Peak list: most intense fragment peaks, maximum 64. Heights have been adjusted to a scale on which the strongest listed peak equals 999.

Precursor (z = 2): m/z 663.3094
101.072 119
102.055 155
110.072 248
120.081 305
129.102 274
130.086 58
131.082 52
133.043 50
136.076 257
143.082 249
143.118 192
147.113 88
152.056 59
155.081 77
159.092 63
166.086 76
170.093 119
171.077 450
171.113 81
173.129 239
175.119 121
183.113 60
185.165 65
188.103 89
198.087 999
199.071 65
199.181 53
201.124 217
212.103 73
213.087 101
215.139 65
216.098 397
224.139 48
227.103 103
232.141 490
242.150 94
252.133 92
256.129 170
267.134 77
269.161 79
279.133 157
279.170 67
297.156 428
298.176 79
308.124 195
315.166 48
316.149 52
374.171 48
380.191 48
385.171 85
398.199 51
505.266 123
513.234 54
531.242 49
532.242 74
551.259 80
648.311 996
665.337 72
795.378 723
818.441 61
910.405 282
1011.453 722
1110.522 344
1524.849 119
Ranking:
#1 (+57.02)-GTVTDFPGFDGR, 70%
#2 anything else, 30%
Precursor neutral mass: 1324.604 Da
Ions assigned: 120.081 -> Imm-F, 155.081 -> int. PG, 173.129 -> int. TV-CO, 175.119 -> y1+, 183.113 -> int. TV-H2O, 188.103 -> a2+, 198.087 -> b2-H2O+, 201.124 -> int. TV, 216.098 -> b2+, 232.141 -> y2+, 297.156 -> b3-H2O+, 315.166 -> b3+, 316.149 -> y6-NH3++, 513.234 -> b5-H2O+, 531.242 -> b5+, 551.259 -> y5+, 648.311 -> y6+, 795.378 -> y7+, 910.405 -> y8+, 1011.453 -> y9+, 1110.522 -> y10+

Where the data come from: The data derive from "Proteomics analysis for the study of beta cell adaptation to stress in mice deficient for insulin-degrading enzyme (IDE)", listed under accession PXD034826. Sample origin: Mus musculus. Conditions of this sample: strain: NOD; material: pancreatic islets. Cleaved with trypsin. The measurements were made on timsTOF. Fragment peaks have been charge-reduced to 1+ wherever their charge could be determined.